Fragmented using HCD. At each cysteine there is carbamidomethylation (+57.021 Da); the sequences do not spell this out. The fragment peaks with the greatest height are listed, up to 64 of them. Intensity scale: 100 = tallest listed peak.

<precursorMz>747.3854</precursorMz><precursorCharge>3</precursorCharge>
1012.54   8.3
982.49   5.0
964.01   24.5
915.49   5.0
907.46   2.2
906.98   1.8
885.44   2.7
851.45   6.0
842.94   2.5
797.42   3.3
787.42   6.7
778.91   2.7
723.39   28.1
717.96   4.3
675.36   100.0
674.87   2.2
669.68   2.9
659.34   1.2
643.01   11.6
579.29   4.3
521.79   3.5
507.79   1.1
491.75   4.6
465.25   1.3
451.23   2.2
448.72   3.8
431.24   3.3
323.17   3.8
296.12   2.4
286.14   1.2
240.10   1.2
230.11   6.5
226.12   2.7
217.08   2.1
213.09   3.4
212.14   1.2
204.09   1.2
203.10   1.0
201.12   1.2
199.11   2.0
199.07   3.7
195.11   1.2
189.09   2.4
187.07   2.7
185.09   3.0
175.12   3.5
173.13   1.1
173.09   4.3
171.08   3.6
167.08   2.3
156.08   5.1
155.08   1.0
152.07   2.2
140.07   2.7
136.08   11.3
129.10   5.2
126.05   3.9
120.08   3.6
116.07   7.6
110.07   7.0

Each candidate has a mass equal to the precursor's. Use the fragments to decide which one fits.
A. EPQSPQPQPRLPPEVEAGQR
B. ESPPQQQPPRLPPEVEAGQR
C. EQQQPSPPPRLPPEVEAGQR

B, sequence ESPPQQQPPRLPPEVEAGQR. Matched b and y ions stand at 9 for A, 14 for B and 8 for C.

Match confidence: 99%
Peak labels:
175.12,y1
189.09,a2
199.07,b2-H2O
217.08,b2
286.14,a3
296.12,b3-H2O
323.17,int PPQ
431.24,y4
451.23,int PPQQ
491.75,y9 2+
579.29,int PPQQQ
643.01,y17 3+
659.34,y6
674.87,y12 2+
675.36,y18 3+
723.39,y13 2+
778.91,y14-NH3 2+
787.42,y14 2+
842.94,y15-NH3 2+
851.45,y15 2+
885.44,y8
906.98,y16-NH3 2+
915.49,y16 2+
964.01,y17 2+
982.49,y9
1012.54,y18 2+